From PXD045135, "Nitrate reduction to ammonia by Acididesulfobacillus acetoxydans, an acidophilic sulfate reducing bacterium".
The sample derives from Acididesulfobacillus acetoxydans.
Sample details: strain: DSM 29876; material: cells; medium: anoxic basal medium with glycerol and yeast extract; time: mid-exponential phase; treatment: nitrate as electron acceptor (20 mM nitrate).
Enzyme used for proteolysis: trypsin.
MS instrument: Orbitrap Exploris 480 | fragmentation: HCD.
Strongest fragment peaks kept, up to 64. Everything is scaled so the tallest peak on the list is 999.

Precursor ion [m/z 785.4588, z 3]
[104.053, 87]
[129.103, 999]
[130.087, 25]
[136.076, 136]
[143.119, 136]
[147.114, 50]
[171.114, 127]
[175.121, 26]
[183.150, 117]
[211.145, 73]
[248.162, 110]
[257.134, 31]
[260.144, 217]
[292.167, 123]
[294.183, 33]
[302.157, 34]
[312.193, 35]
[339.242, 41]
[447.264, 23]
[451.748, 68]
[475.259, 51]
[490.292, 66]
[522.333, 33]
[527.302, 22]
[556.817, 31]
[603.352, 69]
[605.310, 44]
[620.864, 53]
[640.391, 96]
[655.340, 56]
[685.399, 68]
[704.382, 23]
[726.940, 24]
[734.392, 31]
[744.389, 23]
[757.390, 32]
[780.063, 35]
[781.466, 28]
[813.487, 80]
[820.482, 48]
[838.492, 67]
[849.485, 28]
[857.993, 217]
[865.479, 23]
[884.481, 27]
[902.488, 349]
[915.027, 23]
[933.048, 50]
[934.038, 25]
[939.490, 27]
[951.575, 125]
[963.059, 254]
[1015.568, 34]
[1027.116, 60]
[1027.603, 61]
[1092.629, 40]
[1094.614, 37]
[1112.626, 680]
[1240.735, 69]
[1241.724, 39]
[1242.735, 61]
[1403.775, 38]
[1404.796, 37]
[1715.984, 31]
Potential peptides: {"AVMKPIPTLYKPLPTVDLETK": "very high"}
PTMs: none | Bonds covered: 15 of 20 | Source protein: Chorismate synthase (aroC, A0A8S0XXA5) | Residues: 302-322
Peak annotations: imm(M) 104.05; y1-H2O 129.10; y1-NH3 130.09; imm(Y) 136.08; a2 143.12; y1 147.11; b2 171.11; internal PI-CO 183.15; internal PI 211.15; y2 248.16; internal MK 260.14; internal YK 292.17; internal IPT-H2O 294.18; b3 302.16; internal IPT 312.19; internal KPI 339.24; y8²⁺ 451.75; internal PTLY 475.26; y4 490.29; internal PIPTL 522.33; b5 527.30; y10²⁺ 556.82; internal PTLYK 603.35; y11²⁺ 620.86; b6 640.39; internal PIPTLY 685.40; y6 704.38; b13²⁺ 726.94; b8-H2O 820.48; b8 838.49; y15-NH3²⁺ 849.49; y15²⁺ 857.99; y8-H2O 884.48; y8 902.49; b17²⁺ 933.05; b9 951.58; y17²⁺ 963.06; y9 1015.57; y18²⁺ 1027.12; y19²⁺ 1092.63; y10-H2O 1094.61; y10 1112.63; y11 1240.74; b11 1242.74; y12 1403.78